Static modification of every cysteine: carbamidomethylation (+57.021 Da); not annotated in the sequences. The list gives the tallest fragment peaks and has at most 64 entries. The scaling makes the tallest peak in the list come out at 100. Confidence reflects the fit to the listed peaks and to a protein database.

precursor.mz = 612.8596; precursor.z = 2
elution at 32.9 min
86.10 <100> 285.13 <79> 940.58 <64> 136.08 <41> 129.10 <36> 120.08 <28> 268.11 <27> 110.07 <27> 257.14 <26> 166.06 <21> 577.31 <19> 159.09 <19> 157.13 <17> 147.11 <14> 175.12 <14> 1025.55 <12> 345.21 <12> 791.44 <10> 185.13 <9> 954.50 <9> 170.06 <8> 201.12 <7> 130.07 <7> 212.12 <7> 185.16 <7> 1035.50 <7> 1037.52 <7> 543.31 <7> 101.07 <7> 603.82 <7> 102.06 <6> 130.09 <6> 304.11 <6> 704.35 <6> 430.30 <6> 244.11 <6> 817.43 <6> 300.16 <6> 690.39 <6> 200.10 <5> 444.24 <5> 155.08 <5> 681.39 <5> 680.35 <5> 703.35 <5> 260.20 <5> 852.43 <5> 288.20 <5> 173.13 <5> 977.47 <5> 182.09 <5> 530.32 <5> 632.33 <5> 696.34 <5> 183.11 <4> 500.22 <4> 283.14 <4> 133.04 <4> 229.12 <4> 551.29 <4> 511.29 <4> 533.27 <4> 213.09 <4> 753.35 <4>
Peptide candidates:
1. FHPSVNLGILK 0.99
PTMs: none | Calculated monoisotopic mass: 1223.7026 Da | Matched intensity: 49% | Bonds covered: 5 of 10
Peak annotations: 86.10 [immonium L/I], 285.13 [b2], 940.58 [y9], 129.10 [y1-H2O], 120.08 [immonium F], 110.07 [immonium H], 257.14 [a2], 147.11 [y1], 130.09 [y1-NH3], 430.30 [y4], 260.20 [y2], 852.43 [b8], 530.32 [y10-H2O 2+], 511.29 [int. PSVNL]
Likely co-fragmented peptide: ALDM[+15.9949]VFGMPTK/2 at m/z 613.30, with 185.13 [b2], 300.16 [b3], 345.21 [y3], 533.27 [y5], 680.35 [y6]

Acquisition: The material is from Pocillopora acuta. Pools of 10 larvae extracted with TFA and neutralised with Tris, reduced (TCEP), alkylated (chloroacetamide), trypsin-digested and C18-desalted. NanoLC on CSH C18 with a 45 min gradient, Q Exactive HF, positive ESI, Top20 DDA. Conditions of this sample: material: whole larvae (pool of 10); time: stage 4 settler. Protein digestion was performed with trypsin. Spectra were recorded on Q Exactive HF using HCD fragmentation.